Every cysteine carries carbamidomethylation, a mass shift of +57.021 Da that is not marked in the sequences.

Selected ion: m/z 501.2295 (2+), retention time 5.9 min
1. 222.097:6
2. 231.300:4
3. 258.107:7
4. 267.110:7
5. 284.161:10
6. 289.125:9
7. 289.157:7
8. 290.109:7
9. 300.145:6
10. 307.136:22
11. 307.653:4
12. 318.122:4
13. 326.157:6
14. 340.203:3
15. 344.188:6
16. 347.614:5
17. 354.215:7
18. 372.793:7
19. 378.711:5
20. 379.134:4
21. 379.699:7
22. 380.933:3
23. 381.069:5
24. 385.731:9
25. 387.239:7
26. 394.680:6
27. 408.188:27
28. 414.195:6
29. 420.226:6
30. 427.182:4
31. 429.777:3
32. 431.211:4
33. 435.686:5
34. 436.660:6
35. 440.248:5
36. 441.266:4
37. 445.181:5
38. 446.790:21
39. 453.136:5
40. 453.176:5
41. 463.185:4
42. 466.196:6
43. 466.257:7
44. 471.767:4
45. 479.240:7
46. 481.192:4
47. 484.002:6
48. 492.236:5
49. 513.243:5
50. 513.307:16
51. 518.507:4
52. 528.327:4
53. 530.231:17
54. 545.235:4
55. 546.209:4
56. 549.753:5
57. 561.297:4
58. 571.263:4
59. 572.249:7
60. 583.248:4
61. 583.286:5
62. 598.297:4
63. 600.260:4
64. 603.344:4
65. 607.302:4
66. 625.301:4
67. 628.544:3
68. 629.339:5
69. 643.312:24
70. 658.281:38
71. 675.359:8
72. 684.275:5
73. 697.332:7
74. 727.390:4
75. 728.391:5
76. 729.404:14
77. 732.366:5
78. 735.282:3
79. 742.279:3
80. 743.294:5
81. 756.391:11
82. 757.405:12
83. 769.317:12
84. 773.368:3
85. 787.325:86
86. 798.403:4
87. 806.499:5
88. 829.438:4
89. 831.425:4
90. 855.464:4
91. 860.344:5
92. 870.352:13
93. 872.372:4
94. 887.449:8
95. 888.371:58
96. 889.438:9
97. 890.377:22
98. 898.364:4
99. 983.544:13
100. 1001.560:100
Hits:
1. LTESYTCK	99%
PTMs: only the fixed ones
Elemental formula: C42H68N10O16S
Calculated monoisotopic mass: 1000.4535 Da
Precursor error: -9.1 ppm
Matched intensity: 30%
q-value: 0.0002
Measured neutral mass: 1000.444 Da
Order not shown by the fragments: C7-K8
Peak identities: 307.136 (y2) | 408.188 (y3) | 431.211 (b4) | 435.686 (y7-H2O++) | 481.192 (internal-TESY) | 492.236 (precursor-H2O++) | 571.263 (y4) | 658.281 (y5) | 769.317 (y6-H2O) | 787.325 (y6) | 870.352 (y7-H2O) | 888.371 (y7)

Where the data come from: The digestion used trypsin.